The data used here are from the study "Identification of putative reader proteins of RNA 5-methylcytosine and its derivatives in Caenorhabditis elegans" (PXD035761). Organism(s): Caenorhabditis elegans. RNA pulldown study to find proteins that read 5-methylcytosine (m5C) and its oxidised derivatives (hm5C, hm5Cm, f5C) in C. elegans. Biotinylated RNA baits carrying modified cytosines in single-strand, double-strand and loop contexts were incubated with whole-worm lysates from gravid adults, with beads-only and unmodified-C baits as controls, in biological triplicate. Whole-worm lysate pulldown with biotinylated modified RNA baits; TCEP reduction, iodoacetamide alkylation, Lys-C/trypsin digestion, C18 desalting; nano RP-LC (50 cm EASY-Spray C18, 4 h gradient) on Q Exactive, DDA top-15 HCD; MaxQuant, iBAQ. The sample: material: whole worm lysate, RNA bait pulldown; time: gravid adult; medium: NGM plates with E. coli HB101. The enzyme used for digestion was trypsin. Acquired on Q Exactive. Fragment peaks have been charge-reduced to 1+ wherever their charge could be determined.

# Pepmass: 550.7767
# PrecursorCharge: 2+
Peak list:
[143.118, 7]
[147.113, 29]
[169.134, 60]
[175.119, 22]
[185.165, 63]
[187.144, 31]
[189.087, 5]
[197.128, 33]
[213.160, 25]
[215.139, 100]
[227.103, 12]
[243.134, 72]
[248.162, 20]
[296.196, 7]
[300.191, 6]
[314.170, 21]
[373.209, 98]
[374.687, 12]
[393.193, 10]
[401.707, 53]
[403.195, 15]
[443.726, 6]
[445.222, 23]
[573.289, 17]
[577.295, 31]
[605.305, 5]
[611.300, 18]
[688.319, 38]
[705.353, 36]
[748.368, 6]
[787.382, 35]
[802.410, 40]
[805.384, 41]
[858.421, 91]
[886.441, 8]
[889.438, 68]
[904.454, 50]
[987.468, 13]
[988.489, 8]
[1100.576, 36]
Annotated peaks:
y1	147.113
y3	373.209
y5	573.289
y6	688.319
y7	787.382
y8	858.421
y9	987.468
b2	243.134
b3	314.170
a2	215.139
int(EP)	227.103
Sequence: LEAVDAEPEK [secure]
Molecular formula: C47H77N11O19
Calculated mass: 1099.5397 Da
Error: -0.8 ppm
Share of listed intensity explained: 41%
Bond coverage: 7 of 9
Protein: Kettin homolog (ketn-1, V6CLP5)
Measured neutral mass: 1099.539 Da
Order taken from the database: A6-E7, P8-E9